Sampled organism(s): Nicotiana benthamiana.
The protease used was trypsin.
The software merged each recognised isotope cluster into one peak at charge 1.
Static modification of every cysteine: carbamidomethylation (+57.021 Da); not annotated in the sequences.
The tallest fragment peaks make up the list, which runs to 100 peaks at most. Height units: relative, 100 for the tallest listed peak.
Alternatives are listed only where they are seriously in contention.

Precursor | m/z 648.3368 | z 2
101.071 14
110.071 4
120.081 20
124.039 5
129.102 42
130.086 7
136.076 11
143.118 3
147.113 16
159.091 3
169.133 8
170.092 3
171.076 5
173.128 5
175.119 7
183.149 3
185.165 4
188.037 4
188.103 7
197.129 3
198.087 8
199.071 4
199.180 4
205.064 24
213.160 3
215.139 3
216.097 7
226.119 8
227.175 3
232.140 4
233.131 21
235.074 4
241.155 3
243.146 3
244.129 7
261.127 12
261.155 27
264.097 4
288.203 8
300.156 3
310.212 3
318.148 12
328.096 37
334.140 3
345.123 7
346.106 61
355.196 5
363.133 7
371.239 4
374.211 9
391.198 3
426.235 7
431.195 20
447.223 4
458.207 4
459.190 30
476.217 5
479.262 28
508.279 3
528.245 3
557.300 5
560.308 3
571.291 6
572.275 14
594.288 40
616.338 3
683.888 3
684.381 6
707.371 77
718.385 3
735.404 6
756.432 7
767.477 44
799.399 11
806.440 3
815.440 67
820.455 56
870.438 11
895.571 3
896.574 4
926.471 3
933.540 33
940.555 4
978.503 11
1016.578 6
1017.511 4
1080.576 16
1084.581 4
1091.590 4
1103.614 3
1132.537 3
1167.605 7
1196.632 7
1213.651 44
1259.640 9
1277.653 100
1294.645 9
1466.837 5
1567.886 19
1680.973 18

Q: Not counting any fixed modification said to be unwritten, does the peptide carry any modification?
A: Yes. The peptide carries the following: oxidation on M3.

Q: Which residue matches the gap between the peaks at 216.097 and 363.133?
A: gap=147.036; residue=methionine (M) with oxidation; residue mass=147.035

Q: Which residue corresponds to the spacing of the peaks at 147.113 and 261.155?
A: The observed gap, 114.042, agrees with the residue mass of asparagine (N), 114.043.

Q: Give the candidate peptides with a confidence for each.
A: {"QSM(ox)LLLDAFNK": 0.99}

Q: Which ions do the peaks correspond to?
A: 101.071 = a1, 120.081 = F immonium, 129.102 = y1-H2O, 130.086 = y1-NH3, 147.113 = y1, 188.103 = a2, 198.087 = b2-H2O, 199.071 = b2-NH3, 199.180 = int. LL-CO, 216.097 = b2, 227.175 = int. LL, 233.131 = int. M(ox)L-CO, 235.074 = int. SM(ox), 243.146 = y2-H2O, 244.129 = y2-NH3, 261.127 = int. M(ox)L, 261.155 = y2, 300.156 = int. LDA, 334.140 = int. DAF, 345.123 = b3-H2O, 346.106 = b3-NH3, 363.133 = b3, 374.211 = int. M(ox)LL, 391.198 = y3-NH3, 447.223 = int. LDAF, 458.207 = b4-H2O, 459.190 = b4-NH3, 476.217 = b4, 479.262 = y4, 571.291 = b5-H2O, 572.275 = b5-NH3, 594.288 = y5, 616.338 = parent-CH4SO++, 684.381 = b6-H2O, 707.371 = y6, 799.399 = b7-H2O, 820.455 = y7, 870.438 = b8-H2O, 933.540 = y8, 1016.578 = y9-CH4SO, 1017.511 = b9-H2O, 1080.576 = y9, 1103.614 = y10-CH4SO, 1132.537 = b10-NH3, 1167.605 = y10

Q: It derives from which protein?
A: RNA-binding protein Luc7-like 2 isoform X1 (LOC104233701, A0A1U7X6Y9, Nicotiana sylvestris), residues 171 to 181 (not unique: other genes encoding it, 1).

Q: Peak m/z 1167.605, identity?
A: The ion observed at m/z 1167.605 is y10. It represents the last 10 residues (SMLLLDAFNK), charge 1+.

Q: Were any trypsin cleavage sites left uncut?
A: It has none.

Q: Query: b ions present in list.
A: b2, b3 and b4.